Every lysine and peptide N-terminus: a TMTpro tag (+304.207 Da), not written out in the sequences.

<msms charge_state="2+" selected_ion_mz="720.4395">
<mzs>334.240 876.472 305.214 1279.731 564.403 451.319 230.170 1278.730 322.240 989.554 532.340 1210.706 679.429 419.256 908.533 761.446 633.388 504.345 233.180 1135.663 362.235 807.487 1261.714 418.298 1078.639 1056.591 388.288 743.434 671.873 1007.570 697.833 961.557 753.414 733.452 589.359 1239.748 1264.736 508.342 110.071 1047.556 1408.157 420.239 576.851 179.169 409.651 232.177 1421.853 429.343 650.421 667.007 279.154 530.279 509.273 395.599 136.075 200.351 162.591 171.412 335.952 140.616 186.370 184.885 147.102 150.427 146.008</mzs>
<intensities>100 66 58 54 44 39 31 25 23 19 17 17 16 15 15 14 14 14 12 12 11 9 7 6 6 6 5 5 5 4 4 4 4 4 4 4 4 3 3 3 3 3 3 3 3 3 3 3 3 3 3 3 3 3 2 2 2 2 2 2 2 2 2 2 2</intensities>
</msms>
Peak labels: 451.319 [y1] | 564.403 [y2] | 679.429 [y3] | 807.487 [y4] | 908.533 [y5] | 1078.639 [y7] | 362.235 [b1] | 419.256 [b2] | 532.340 [b3] | 633.388 [b4] | 761.446 [b5] | 876.472 [b6] | 989.554 [b7] | 743.434 [b5-H2O] | 334.240 [a1] | 504.345 [a3] | 733.452 [a5] | 961.557 [a7] | 305.214 [cleaved tag]
Top hit: GGLTQDLK (0.99)
Explained intensity: 61%
Cleavages seen: 7 of 7
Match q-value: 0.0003
Source protein: Cytochrome c oxidase assembly factor 7 (Coa7, Q921H9)
Protein positions: 83-90
Stretches of unproven order: none

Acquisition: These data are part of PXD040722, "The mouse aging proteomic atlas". The sample comes from Mus musculus. Recorded for this sample: strain: C57BL/6J; genotype: wild type; mixed in run: ages 6, 15, 24 and 30 months. Proteins were digested with trypsin. The measurements were made on Orbitrap Fusion Lumos.